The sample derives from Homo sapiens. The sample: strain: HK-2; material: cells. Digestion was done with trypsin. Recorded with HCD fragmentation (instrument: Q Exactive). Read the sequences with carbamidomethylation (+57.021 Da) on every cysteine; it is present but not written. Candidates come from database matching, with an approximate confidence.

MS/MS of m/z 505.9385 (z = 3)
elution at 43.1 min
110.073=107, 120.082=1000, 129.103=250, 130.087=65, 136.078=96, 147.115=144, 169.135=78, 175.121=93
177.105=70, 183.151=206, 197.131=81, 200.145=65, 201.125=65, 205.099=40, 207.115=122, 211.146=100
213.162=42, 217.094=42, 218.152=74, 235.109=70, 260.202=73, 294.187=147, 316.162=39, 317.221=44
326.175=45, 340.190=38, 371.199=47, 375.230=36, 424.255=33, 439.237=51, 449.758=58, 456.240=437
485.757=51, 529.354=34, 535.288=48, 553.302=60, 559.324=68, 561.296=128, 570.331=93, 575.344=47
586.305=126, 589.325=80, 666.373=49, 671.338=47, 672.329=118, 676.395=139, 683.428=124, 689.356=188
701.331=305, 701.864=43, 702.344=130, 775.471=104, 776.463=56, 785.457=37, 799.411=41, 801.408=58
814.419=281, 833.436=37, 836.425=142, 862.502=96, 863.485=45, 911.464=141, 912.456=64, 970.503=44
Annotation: {"imm H": 110.07, "imm F": 120.08, "y(1)": 175.12, "y(3)": 375.23, "y(8)++": 485.76, "y(9)++": 535.29, "b(12)++": 671.34, "y(12)++": 701.86, "y(7)": 833.44, "y(8)": 970.50}
ID: LGFEVHDEITVTR (confidence 50%) / other (confidence 50%)
Neutral mass: 1514.794 Da